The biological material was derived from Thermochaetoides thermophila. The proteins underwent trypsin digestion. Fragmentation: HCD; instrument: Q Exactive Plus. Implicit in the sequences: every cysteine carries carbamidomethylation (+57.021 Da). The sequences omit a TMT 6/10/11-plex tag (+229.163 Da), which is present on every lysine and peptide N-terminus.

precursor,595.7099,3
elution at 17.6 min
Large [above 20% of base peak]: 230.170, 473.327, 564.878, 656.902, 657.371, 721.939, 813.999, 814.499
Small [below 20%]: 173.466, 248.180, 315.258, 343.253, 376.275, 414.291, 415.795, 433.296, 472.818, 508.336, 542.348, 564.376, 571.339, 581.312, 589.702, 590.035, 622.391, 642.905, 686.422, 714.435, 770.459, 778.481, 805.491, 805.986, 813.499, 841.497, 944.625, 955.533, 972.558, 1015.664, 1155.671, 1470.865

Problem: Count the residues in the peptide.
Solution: Length: 10 residues.

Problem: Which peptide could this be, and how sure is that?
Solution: IAQDLANKPK - almost certain, 99%

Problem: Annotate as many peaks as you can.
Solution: 564.88 = y_6++, 473.33 = y_2+, 230.17 = whole tag, 657.37 = b_4+, 721.94 = y_9++, 656.90 = b_8++, 590.04 = precursor-NH3+++, 343.25 = b_1+, 315.26 = a_1+, 686.42 = y_8++, 770.46 = b_5+, 472.82 = y_4++, 414.29 = b_2+, 376.28 = y_1+, 841.50 = b_6+, 508.34 = y_5++, 1015.66 = y_5+, 955.53 = b_7+, 542.35 = b_3+, 415.80 = y_3++, 589.70 = precursor-H2O+++, 813.50 = a_6+, 622.39 = y_7++, 944.63 = y_4+

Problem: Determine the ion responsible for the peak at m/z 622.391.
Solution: Peak at m/z 622.391, assigned y_7++: the last 7 residues (DLANKPK), charge 2+.

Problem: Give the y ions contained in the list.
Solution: y1, y2, y3, y4, y5, y6, y7, y8 and y9.

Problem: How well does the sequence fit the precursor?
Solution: From the calculated m/z, 595.7116, an error of -2.8 ppm follows.

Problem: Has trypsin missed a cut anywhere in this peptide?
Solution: No missed sites.